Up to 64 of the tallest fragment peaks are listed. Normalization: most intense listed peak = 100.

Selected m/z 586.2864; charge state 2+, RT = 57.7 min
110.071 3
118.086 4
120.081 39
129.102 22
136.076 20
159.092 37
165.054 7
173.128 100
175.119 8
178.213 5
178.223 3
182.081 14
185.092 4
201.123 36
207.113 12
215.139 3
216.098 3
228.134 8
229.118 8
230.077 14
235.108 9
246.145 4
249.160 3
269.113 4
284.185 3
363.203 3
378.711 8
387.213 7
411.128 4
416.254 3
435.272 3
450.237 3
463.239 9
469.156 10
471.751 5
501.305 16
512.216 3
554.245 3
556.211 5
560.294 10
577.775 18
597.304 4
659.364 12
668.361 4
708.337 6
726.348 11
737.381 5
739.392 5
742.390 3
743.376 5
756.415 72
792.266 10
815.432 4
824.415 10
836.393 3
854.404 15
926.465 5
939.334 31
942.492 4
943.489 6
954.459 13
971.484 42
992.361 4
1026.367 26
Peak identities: imm H (110.071), imm F (120.081), imm W (159.092), y1 (175.119), b2 (230.077), y6^2+ (378.711), y7-NH3^2+ (463.239), y7^2+ (471.751), y4 (560.294), prec-NH3^2+ (577.775), y5 (659.364), y6-NH3 (739.392), y6 (756.415), y7 (942.492)
Candidate peptides:
1. DNWPVFTHR - 99%
Backbone bonds with an ion: 5 of 8
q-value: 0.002
Organism: Homo sapiens
Neutral mass: 1170.558 Da
Stretches of unproven order: D1-N2, F6-H8

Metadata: Sample source (organism): Homo sapiens. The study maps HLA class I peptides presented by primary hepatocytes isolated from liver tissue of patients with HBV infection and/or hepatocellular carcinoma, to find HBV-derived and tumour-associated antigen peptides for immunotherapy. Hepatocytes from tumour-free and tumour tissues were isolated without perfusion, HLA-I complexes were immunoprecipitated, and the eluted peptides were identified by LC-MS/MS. Conditions of this sample: extract: HLA-I bound peptides (immunoprecipitation). Proteolytic digestion was not part of the sample preparation. Peptides were fragmented with HCD and the spectra were recorded on Orbitrap Fusion Lumos.